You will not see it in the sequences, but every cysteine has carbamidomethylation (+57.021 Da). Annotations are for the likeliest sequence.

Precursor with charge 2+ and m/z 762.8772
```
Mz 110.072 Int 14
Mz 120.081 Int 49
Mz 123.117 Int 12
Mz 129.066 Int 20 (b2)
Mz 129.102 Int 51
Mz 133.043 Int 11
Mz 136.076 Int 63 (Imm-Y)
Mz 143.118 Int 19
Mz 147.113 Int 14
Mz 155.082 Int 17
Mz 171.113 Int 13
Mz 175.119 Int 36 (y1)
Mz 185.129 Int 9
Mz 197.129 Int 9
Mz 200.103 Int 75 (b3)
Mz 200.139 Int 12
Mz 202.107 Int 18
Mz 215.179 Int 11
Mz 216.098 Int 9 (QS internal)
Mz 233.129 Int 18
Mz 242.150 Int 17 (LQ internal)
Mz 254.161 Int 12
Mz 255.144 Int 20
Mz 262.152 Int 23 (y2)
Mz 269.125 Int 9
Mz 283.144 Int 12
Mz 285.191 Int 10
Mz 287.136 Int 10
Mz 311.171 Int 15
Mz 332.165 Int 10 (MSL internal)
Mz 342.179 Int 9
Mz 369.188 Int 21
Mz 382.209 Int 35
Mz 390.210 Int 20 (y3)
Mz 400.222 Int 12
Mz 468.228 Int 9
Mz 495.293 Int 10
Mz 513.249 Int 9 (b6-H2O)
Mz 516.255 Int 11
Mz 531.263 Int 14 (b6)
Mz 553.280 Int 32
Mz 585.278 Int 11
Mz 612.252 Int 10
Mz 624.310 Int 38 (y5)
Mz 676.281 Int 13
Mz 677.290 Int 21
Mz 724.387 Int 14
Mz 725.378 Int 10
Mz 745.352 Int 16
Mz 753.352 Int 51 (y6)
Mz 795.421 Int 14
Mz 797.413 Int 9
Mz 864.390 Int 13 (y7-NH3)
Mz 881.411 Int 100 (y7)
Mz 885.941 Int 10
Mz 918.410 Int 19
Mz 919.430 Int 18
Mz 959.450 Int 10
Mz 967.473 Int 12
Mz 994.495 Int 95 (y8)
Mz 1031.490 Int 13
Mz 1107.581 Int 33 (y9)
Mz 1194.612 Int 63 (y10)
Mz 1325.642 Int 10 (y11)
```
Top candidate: GAAMSLLQEAYQSR - 99%
Mods: none
Precursor mass error: -0.2 ppm
Intensity explained: 50%
Bond coverage: 11 of 13
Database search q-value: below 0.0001
From protein: Mg-protoporphyrin IX chelatase (CHLD, D7G476)
Protein positions: 521-534
Species: Ectocarpus siliculosus

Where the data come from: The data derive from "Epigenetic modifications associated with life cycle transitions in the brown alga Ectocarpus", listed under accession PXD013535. Sample from Ectocarpus siliculosus. The sample: strain: Ec32; material: histones from isolated nuclei; extract: acid-extracted histones, SDS-PAGE gel band, protease digest. Digestion enzyme: trypsin. Tandem mass spectra were obtained on Q Exactive HF-X by means of HCD fragmentation.